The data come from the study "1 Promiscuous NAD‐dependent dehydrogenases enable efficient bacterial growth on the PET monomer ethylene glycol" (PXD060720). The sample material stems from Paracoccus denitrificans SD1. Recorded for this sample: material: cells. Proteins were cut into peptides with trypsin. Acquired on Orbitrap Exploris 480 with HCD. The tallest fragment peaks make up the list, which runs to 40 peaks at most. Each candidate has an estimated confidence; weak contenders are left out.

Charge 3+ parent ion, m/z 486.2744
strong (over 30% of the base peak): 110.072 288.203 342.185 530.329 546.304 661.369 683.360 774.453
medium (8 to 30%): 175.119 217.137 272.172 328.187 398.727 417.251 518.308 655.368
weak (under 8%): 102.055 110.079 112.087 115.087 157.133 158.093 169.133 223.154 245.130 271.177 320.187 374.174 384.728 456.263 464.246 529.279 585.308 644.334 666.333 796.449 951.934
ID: RFLEHIMLELR
Confidence in the match: 99%
Modified residues: none | Chemical formula: C66H109N19O16S | Mass error: -0.5 ppm | Explained intensity: 92% | Bonds covered: 6 of 10 | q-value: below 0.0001 | Neutral mass: 1455.801 Da | Order taken from the database: R1-E4, L8-E9
What each peak is: imm. E = 102.055, imm. H = 110.072, imm. R-NH3 = 112.087, y1-NH3 = 158.093, y1 = 175.119, int IM-CO = 217.137, int IM = 245.130, y2-NH3 = 271.177, y2 = 288.203, b5²⁺ = 342.185, int MLE = 374.174, b6²⁺ = 398.727, y7²⁺ = 456.263, b7²⁺ = 464.246, a4 = 518.308, b4-NH3 = 529.279, y4 = 530.329, b4 = 546.304, b9²⁺ = 585.308, a5 = 655.368, y5 = 661.369, b5-NH3 = 666.333, b5 = 683.360, y6 = 774.453, b6 = 796.449